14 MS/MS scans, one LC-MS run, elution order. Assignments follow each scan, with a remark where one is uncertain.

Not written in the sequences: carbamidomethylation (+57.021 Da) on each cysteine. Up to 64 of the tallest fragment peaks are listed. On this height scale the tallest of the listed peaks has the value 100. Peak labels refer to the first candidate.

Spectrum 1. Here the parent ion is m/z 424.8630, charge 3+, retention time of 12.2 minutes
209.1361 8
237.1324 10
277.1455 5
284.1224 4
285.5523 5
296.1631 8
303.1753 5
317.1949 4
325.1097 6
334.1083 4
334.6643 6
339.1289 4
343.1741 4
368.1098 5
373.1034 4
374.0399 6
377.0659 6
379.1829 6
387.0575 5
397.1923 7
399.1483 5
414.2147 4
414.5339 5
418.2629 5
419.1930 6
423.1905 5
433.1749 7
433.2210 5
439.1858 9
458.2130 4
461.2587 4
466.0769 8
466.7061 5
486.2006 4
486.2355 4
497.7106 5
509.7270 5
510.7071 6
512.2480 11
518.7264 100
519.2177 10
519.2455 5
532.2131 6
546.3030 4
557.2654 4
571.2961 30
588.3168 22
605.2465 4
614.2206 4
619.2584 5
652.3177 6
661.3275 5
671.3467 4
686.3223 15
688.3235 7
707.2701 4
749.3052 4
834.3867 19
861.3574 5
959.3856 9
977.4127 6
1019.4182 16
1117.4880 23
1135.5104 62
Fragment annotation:
mz,ion
518.7264,y9^2
1135.5104,y10
571.2961,y5-NH3
1117.4880,y10-H2O
588.3168,y5
834.3867,y7
1019.4182,y9-NH3
686.3223,y6-NH3
237.1324,b2
439.1858,b4
209.1361,a2
433.1749,internal VSDM
532.2131,internal MDRE
303.1753,y3
343.1741,y6-H2O^2
Top hit: HVSDMDREAGR
Chance of being right: 0.99
Modified residues: none
Elemental formula: C49H81N19O19S
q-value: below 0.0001
Taxon: Caulobacter vibrioides
Measured neutral mass: 1271.567 Da
Residues the ladder does not order: S3-D4, M5-D6, R7-E8, A9-R11

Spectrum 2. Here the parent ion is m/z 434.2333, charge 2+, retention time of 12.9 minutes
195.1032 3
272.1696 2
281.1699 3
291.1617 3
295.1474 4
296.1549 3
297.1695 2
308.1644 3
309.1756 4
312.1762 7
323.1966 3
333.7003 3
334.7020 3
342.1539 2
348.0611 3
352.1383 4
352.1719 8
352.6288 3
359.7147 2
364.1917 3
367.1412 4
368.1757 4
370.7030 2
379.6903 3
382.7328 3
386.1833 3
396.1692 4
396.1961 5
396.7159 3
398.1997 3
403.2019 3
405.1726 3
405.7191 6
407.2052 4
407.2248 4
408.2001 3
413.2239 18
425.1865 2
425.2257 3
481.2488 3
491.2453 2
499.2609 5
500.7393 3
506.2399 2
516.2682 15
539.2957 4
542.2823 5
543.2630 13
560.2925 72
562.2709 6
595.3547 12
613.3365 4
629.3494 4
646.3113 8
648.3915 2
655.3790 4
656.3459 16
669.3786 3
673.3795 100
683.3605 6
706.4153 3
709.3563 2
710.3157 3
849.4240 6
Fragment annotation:
mz,ion
673.3795,y5
560.2925,y4
413.2239,y3
656.3459,y5-NH3
543.2630,y4-NH3
312.1762,y2
405.7191,y6^2
396.1961,y3-NH3
542.2823,y4-H2O
499.2609,internal HIFT
295.1474,y2-NH3
425.2257,prec-H2O^2
386.1833,internal FTH
396.7159,y6-H2O^2
Top hit: GHIFTHR
Chance of being right: 0.99
Modified residues: none
Elemental formula: C39H58N14O9
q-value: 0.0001
Taxon: Caulobacter vibrioides
Measured neutral mass: 866.452 Da
Residues the ladder does not order: H6-R7

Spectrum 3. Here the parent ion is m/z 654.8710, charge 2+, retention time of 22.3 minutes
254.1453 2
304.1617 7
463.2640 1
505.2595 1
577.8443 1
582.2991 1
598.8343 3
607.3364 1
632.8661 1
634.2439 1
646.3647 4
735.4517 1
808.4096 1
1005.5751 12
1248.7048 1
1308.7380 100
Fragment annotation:
mz,ion
1308.7380,prec
1005.5751,b9
304.1617,y2
646.3647,prec-NH3^2
254.1453,b3-H2O
808.4096,y6-NH3
Top hit: LTGLVIHRDER
Chance of being right: 0.60
Measured neutral mass: 1307.727 Da

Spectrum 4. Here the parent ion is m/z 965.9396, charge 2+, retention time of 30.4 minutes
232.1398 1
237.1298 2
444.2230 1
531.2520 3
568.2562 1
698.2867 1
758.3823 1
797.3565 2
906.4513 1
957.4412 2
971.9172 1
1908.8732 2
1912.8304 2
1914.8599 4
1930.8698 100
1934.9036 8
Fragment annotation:
mz,ion
1930.8698,prec
531.2520,y5
797.3565,b8
957.4412,prec-NH3^2
758.3823,y7
698.2867,b7
232.1398,y2
444.2230,y4
Top hit: VHASGDMVNDFQVSPDGR
Chance of being right: 0.90
Modified residues: none
Elemental formula: C80H123N25O29S
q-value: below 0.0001
Taxon: Caulobacter vibrioides
Measured neutral mass: 1929.865 Da
Residues the ladder does not order: V1-M7, N9-F11, Q12-V13, P15-D16, G17-R18

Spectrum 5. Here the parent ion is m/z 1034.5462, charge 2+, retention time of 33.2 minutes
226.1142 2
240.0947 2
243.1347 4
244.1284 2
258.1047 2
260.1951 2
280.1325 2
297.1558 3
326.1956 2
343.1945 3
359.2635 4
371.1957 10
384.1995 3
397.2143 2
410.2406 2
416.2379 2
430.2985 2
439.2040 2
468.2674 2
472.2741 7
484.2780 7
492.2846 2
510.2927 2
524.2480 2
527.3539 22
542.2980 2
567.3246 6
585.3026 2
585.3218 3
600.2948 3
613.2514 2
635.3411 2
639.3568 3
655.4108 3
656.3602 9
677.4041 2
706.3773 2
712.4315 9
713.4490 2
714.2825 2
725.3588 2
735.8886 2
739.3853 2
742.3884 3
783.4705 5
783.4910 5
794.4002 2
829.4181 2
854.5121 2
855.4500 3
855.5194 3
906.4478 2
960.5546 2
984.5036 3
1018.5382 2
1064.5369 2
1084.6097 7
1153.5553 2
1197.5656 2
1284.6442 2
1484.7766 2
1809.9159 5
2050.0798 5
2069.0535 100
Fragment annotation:
mz,ion
527.3539,y5
371.1957,b3
656.3602,b6
712.4315,y7
484.2780,b4
1084.6097,y11
567.3246,b5-H2O
783.4705,y8
359.2635,y3
243.1347,b2
585.3218,b5
655.4108,y6
742.3884,y15^2
855.4500,b8
984.5036,b9
297.1558,internal QPA
343.1945,a3
260.1951,y2
492.2846,y10^2
430.2985,y4
854.5121,y9
1197.5656,b11-NH3
Top hit: IEQLTAQAETEAAGQPAVIK
Chance of being right: 0.99
Modified residues: none
Elemental formula: C89H150N24O32
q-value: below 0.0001
Taxon: Caulobacter vibrioides
Measured neutral mass: 2067.078 Da
Residues the ladder does not order: I1-E2, Q7-A8, I19-K20

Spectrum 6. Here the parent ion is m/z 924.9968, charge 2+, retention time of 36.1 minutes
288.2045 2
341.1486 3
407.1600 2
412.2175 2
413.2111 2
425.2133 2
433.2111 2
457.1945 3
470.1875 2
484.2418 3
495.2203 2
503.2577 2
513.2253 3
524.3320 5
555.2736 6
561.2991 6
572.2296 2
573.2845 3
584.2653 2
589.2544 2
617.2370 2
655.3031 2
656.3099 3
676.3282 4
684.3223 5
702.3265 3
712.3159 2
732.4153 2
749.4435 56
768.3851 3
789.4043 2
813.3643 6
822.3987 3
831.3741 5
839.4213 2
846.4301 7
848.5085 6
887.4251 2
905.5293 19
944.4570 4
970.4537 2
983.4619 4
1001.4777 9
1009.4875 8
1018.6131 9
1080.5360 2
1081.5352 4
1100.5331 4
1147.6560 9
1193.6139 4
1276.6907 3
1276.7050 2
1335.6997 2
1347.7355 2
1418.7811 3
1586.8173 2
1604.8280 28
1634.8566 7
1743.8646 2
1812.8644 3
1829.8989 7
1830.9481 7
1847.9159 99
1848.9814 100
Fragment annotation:
mz,ion
1848.9814,prec
749.4435,y6
905.5293,y8
1001.4777,b10
1147.6560,y10
1018.6131,y9
1634.8566,y15
813.3643,b8-H2O
848.5085,y7
555.2736,b6-H2O
684.3223,b7-H2O
831.3741,b8
524.3320,y4
944.4570,b9
1100.5331,b11
983.4619,b10-H2O
484.2418,b5-H2O
702.3265,b7
573.2845,b6
1418.7811,y13
413.2111,b4-H2O
732.4153,y6-NH3
288.2045,y2
1276.7050,y11
1347.7355,y12
Top hit: TISEAAEELGVPQHVLR
Chance of being right: 0.99
Modified residues: none
Elemental formula: C80H133N23O27
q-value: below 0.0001
Taxon: Caulobacter vibrioides
Measured neutral mass: 1847.979 Da
Residues the ladder does not order: T1-I2, S3-E4, P12-Q13, H14-V15, L16-R17

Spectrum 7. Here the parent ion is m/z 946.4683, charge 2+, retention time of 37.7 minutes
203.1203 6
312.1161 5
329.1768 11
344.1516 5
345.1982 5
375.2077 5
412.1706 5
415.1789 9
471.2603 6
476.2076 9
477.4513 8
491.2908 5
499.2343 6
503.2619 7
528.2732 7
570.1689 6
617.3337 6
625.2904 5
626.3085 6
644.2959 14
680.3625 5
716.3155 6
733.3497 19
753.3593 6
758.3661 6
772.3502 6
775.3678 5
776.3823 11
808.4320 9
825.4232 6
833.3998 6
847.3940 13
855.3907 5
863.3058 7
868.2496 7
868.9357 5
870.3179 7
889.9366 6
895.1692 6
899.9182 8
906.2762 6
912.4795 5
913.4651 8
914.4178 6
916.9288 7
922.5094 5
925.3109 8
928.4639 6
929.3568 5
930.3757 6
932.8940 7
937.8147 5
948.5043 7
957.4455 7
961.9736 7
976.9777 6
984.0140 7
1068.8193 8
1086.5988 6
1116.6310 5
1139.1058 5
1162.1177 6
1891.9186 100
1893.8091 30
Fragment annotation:
mz,ion
1891.9186,prec
733.3497,b8
644.2959,b7-H2O
847.3940,b10
948.5043,y9
528.2732,y5-NH3
772.3502,b9-H2O
775.3678,y16^2
Top hit: SGVVFDGAGGPGFQADVGVR
Chance of being right: 0.60
Measured neutral mass: 1890.922 Da

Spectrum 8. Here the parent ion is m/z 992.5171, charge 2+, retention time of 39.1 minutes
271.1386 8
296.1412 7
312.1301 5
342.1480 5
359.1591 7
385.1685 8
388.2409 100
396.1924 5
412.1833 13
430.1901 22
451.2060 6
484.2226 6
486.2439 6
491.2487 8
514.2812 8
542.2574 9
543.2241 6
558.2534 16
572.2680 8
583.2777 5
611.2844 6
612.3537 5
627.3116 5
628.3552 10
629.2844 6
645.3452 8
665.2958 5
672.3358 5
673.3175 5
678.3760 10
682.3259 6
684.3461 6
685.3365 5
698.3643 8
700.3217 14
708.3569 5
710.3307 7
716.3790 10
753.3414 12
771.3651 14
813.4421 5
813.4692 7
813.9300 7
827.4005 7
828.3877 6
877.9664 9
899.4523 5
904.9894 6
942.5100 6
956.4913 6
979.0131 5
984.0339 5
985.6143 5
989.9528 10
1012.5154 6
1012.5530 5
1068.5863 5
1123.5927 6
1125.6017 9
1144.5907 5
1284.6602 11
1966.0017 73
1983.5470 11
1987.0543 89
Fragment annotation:
mz,ion
388.2409,y3
430.1901,b5
558.2534,b6
700.3217,b8
771.3651,b9
412.1833,b5-H2O
753.3414,b9-H2O
678.3760,y14^2
716.3790,y7
877.9664,y18^2
1125.6017,y11-NH3
645.3452,y6
698.3643,y7-H2O
271.1386,internal AQA
359.1591,b4
827.4005,y8-H2O
486.2439,y4-NH3
1012.5154,y10-NH3
611.2844,b7-H2O
629.2844,b7
682.3259,b8-H2O
828.3877,y8-NH3
672.3358,a8
813.4421,y17^2
1068.5863,b12
Top hit: SAAEAQAAAALLAEAAADGRR
Chance of being right: 0.99
Modified residues: none
Elemental formula: C81H138N28O30
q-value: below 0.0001
Taxon: Caulobacter vibrioides
Measured neutral mass: 1983.020 Da
Residues the ladder does not order: S1-A3, A10-L12, A13-E14, A16-D18, G19-R21

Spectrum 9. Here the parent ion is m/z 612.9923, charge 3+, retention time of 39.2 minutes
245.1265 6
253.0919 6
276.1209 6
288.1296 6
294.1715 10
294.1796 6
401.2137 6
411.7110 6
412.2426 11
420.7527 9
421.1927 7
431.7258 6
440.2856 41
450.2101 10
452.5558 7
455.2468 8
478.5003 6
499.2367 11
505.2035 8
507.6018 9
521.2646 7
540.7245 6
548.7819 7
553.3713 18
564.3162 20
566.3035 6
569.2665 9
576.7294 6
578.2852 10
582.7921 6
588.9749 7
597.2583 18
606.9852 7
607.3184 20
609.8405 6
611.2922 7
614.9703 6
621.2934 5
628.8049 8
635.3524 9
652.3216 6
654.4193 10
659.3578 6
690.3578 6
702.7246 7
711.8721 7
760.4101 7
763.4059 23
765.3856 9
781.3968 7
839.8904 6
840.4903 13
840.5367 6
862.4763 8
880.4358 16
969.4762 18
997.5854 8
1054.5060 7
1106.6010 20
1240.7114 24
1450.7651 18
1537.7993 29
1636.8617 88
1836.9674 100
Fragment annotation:
mz,ion
1836.9674,prec
440.2856,y4
1240.7114,y11
607.3184,prec-NH3^3
597.2583,b5
553.3713,y5
840.4903,y7
412.2426,y7-NH3^2
499.2367,b9^2
654.4193,y6
420.7527,y7^2
569.2665,a5
606.9852,prec-H2O^3
421.1927,b7^2
294.1796,internal PPV
Top hit: DTKDHPFGVWTLPPVK
Chance of being right: 0.90
Modified residues: none
Elemental formula: C87H129N21O23
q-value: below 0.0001
Taxon: Caulobacter vibrioides
Measured neutral mass: 1835.955 Da
Residues the ladder does not order: D1-H5, P6-F7, G8-V9, P13-K16
Probably co-isolated: AQVSDTKPFVQALFER/3 at m/z 612.66, with y4 564.3162, y5 635.3524, y6 763.4059, y7 862.4763, y9 1106.6010, y12 1450.7651, y13 1537.7993, y14 1636.8617

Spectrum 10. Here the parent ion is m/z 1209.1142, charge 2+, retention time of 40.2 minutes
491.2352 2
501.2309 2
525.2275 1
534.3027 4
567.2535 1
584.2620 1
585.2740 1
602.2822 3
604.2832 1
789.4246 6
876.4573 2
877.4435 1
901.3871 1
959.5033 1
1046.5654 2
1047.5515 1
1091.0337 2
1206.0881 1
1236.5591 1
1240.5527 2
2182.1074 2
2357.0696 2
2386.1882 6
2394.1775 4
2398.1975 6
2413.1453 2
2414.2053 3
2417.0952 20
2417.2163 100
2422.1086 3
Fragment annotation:
mz,ion
2417.2163,prec
789.4246,y7
534.3027,y4
602.2822,b6
501.2309,b5
1046.5654,y10
876.4573,y8
584.2620,b6-H2O
Top hit: SEGQVTPEESLTLGLSPGTPVYR
Chance of being right: 0.90
Modified residues: none
Elemental formula: C105H169N27O38
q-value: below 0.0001
Taxon: Caulobacter vibrioides
Measured neutral mass: 2416.214 Da
Residues the ladder does not order: S1-V5, P7-L13, G14-L15, P17-T19, P20-R23

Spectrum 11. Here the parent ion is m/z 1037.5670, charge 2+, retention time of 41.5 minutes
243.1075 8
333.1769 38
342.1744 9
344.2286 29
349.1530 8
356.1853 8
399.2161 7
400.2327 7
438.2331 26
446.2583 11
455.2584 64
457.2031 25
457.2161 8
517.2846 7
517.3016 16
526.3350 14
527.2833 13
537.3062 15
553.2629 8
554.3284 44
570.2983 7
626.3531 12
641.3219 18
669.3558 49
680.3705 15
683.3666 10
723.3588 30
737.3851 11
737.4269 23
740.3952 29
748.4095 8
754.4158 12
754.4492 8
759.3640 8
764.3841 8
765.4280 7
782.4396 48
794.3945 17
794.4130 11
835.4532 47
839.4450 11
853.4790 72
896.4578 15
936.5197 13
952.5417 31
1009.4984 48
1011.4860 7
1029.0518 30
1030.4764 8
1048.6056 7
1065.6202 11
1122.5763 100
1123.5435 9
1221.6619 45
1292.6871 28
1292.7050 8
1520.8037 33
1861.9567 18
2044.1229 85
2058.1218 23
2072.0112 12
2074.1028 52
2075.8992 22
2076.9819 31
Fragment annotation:
mz,ion
1122.5763,y10
853.4790,b8
455.2584,b4
669.3558,b6
1009.4984,y9
782.4396,b7
835.4532,b8-H2O
1221.6619,y11
554.3284,b5
333.1769,y3
1520.8037,y14
952.5417,b9
1029.0518,prec-NH3^2
1292.6871,y12
438.2331,b4-NH3
457.2031,internal NQVD
1861.9567,y17
517.3016,y5
537.3062,b5-NH3
680.3705,y6
526.3350,a5
794.4130,y7
1065.6202,b10
446.2583,y4
342.1744,internal NQV
243.1075,internal NQ
349.1530,internal NYA
754.4492,a7
765.4280,b7-NH3
1048.6056,b10-NH3
Top hit: VLNQVDLAVINTNYALDAK
Chance of being right: 0.99
Modified residues: none
Elemental formula: C92H152N24O30
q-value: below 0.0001
Taxon: Caulobacter vibrioides
Measured neutral mass: 2073.119 Da
Residues the ladder does not order: V1-L2, N3-Q4, N11-T12, D17-K19

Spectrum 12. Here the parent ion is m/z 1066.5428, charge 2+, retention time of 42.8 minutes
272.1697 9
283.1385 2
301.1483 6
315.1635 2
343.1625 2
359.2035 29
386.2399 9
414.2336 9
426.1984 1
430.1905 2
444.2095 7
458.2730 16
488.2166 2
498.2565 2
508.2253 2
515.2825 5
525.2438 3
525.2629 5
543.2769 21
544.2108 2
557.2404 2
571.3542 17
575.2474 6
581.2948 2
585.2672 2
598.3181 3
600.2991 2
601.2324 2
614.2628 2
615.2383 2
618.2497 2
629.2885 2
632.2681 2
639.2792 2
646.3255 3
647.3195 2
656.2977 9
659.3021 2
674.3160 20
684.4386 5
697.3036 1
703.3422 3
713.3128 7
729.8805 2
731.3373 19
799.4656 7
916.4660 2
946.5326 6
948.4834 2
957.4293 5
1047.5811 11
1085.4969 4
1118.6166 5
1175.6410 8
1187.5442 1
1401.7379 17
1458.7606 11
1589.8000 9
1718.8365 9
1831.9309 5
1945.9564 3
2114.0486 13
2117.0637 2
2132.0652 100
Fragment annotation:
mz,ion
2132.0652,prec
359.2035,y3
543.2769,b5
674.3160,b6
731.3373,b7
571.3542,y5
1401.7379,y13
458.2730,y4
1458.7606,y14
1047.5811,y9
1718.8365,y16
272.1697,y2
656.2977,b6-H2O
386.2399,a4
1589.8000,y15
414.2336,b4
1175.6410,y11
444.2095,internal SNIE
799.4656,y7
301.1483,b3
946.5326,y8
684.4386,y6
1118.6166,y10
957.4293,b9
1831.9309,y17
525.2629,b5-H2O
515.2825,a5
1085.4969,b11
646.3255,a6
703.3422,a7
1945.9564,y18
315.1635,internal SNI
488.2166,internal NIEM
916.4660,y17^2
729.8805,y14^2
283.1385,b3-H2O
Top hit: VSNIEMGPEGATFDIIVSPR
Chance of being right: 0.99
Modified residues: none
Elemental formula: C93H150N24O31S
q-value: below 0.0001
Taxon: Caulobacter vibrioides
Measured neutral mass: 2131.071 Da
Residues the ladder does not order: V1-S2, P8-E9, P19-R20

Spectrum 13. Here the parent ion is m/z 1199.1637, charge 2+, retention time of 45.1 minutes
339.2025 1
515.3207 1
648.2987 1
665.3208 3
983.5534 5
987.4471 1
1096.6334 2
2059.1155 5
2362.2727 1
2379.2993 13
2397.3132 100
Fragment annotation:
mz,ion
2397.3132,prec
2059.1155,y21
983.5534,y10
665.3208,b6
1096.6334,y11
515.3207,y5
339.2025,b3
648.2987,b6-NH3
987.4471,b10-NH3
Top hit: QPIPNDPGNALALLPGSNLSLAPK
Chance of being right: 0.60
Measured neutral mass: 2396.313 Da

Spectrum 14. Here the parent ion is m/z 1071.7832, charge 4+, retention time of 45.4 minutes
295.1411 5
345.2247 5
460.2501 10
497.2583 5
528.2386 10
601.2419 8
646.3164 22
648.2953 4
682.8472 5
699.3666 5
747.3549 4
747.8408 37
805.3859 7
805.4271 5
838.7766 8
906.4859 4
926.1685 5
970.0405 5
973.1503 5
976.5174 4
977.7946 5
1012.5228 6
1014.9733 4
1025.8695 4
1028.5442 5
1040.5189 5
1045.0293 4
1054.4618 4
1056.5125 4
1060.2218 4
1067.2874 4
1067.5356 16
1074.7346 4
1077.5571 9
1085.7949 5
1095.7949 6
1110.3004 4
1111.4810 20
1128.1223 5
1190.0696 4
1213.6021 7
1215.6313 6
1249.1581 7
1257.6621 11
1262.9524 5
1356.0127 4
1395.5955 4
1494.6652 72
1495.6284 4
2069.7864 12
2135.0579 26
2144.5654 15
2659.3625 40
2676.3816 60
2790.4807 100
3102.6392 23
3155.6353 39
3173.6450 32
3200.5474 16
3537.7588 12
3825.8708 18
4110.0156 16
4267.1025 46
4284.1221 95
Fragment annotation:
mz,ion
2790.4807,b24
4284.1221,prec
1494.6652,y14
2659.3625,b23-H2O
3155.6353,b28-H2O
747.8408,y14^2
3173.6450,b28
3102.6392,b27
646.3164,y6
1111.4810,y10
4110.0156,b37
1067.5356,prec-NH3^4
3537.7588,b31
1257.6621,b22^2
460.2501,y4
1077.5571,b29^3
601.2419,internal PNTAGC
838.7766,b22^3
1249.1581,b22-NH3^2
1213.6021,b32^3
970.0405,b17^2
345.2247,y3
699.3666,b6
497.2583,b9-H2O^2
1054.4618,y9
1067.2874,prec-H2O^4
747.3549,y7
Top hit: RVNLTDPSQPLLVDYVKPTEFTYLPNTAGCFTGEDAVR
Chance of being right: 0.90
Modified residues: only the fixed ones
Elemental formula: C191H295N49O61S
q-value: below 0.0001
Taxon: Caulobacter vibrioides
Measured neutral mass: 4283.104 Da
Residues the ladder does not order: R1-D6, P7-K17, P18-T22, Y23-L24, P25-T27, C30-F31, G33-E34, A36-V37

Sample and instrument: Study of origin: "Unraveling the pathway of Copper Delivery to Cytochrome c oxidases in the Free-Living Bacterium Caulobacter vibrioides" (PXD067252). The sample originates from Caulobacter vibrioides NA1000. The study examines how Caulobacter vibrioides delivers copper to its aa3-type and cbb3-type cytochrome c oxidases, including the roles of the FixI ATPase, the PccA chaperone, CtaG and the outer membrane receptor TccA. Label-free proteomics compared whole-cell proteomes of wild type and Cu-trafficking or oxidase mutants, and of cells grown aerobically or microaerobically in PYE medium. Sample details: strain: NA1000; material: whole cells. Proteins were digested with trypsin. Instrument for these spectra: timsTOF Pro.